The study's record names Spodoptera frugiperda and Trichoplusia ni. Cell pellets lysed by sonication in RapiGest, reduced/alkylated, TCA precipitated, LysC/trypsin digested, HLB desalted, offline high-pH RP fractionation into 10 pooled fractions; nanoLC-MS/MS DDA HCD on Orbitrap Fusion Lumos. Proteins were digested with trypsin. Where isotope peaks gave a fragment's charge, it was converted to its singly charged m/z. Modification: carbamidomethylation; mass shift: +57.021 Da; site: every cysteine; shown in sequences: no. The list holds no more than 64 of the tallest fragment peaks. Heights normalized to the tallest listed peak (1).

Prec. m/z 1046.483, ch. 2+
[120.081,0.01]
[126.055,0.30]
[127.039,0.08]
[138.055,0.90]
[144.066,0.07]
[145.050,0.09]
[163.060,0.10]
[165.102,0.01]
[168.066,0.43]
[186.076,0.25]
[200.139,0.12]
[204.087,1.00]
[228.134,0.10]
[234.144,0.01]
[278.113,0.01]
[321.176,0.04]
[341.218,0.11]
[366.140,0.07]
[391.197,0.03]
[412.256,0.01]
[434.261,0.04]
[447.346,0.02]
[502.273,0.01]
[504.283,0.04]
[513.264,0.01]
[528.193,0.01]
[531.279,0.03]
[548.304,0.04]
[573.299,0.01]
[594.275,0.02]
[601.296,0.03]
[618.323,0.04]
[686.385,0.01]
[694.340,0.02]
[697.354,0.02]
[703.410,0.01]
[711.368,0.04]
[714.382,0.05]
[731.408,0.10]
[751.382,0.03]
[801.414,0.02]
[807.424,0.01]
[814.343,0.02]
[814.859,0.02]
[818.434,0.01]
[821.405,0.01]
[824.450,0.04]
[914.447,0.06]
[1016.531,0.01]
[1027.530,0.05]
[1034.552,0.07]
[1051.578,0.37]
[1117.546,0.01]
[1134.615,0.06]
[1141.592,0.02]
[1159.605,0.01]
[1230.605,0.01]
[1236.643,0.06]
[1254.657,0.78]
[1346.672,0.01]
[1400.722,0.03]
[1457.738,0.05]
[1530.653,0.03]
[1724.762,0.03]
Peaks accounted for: 234.14 y2; 321.18 y3; 434.26 y4; 548.30 y5; 711.37 y6; 824.45 y7; 228.13 b2; 341.22 b3; 504.28 b4; 618.32 b5; 731.41 b6; 818.43 b7; 531.28 y5-NH3; 694.34 y6-NH3; 807.42 y7-NH3; 601.30 b5-NH3; 714.38 b6-NH3; 801.41 b7-NH3; 200.14 a2; 703.41 a6; 138.06 ox HexNAc fragment; 144.07 ox HexNAc fragment; 168.07 ox HexNAc-2H2O; 186.08 ox HexNAc-H2O; 204.09 ox HexNAc; 366.14 ox HexHexNAc; 528.19 ox Hex2HexNAc; 1051.58 Y0; 1254.66 Y1; 1400.72 Y1+Fuc; 1457.74 Y2; 278.11 internal YN; 391.20 internal LYN
Peptide: NILYN(HexNAc2Hex3Fuc1)ISSK via the M+2 peak - high, 90%
Modifications: an N-glycan of composition HexNAc2Hex3Fuc1 on N5 | Elemental formula: C87H144N14O44 | Share of listed intensity explained: 80% | Bond coverage: 6 of 8 | From protein: SFRICE_018658 (SFRICE_018658, A0A2H1WDY9) | Organism: Spodoptera frugiperda | Measured neutral mass: 2090.951 Da (M+2 peak) | Stretches of unproven order: N1-I2, S8-K9